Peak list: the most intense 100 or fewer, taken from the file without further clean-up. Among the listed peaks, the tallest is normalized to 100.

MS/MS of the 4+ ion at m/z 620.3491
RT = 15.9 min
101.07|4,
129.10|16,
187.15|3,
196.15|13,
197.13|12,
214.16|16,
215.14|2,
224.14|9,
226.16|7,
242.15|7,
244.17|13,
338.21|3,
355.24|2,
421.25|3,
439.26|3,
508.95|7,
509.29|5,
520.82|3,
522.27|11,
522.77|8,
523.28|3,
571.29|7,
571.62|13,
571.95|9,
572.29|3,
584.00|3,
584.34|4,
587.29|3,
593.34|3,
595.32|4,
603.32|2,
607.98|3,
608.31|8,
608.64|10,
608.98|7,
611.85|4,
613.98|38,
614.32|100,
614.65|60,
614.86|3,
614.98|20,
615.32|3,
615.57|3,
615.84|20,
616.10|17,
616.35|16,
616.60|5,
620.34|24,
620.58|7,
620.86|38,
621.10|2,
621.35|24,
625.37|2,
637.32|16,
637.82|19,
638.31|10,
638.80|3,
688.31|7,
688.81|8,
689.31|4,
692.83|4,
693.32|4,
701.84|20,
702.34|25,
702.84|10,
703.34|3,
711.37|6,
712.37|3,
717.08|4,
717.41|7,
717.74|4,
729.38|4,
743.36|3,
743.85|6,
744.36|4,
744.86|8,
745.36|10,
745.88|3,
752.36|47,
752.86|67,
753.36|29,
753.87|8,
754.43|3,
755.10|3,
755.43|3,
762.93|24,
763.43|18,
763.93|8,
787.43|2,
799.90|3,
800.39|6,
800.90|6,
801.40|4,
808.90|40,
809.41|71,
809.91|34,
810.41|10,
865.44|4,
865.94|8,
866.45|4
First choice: ESIAKAEPKPAEVRESIAKAEPK
Certainty: 0.90
Could also be: -
Elemental formula: C108H184N30O36; Mass error: +7.4 ppm; Cleavages seen: 4 of 22; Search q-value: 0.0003; Protein: Beta-defensin antibiotic antimicrobial defensin beta signal defensin bd-32 defb-32 (DEACI_2519, A0A8S0W8J0)
Matched peaks: 129.10 [y1-H2O] | 226.16 [y2-H2O] | 244.17 [y2] | 508.95 [y14(3+)] | 509.29 [y14(3+) M+1] | 584.00 [y16(3+)] | 615.84 [parent-H2O(4+)] | 616.10 [parent-NH3(4+)] | 616.35 [parent-NH3(4+) M+1] | 616.60 [parent-NH3(4+) M+2] | 625.37 [y6-H2O] | 711.37 [b7-H2O] | 717.08 [y20(3+)] | 717.41 [y20(3+) M+1] | 717.74 [y20(3+) M+2] | 729.38 [b7] | 762.93 [y14(2+)] | 763.43 [y14(2+) M+1] | 763.93 [y14(2+) M+2] | 809.41 [b8-NH3] | 810.41 [b8-NH3 M+1]

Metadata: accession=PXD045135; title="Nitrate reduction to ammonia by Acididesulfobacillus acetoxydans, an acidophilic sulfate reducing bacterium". The sample was sourced from Acididesulfobacillus acetoxydans. Sample details: strain: DSM 29876; material: cells; medium: anoxic basal medium with glycerol and yeast extract; time: mid-exponential phase; treatment: sulfate as electron acceptor (20 mM sulfate). Digest: trypsin. Instrument = Orbitrap Exploris 480; fragmentation = HCD.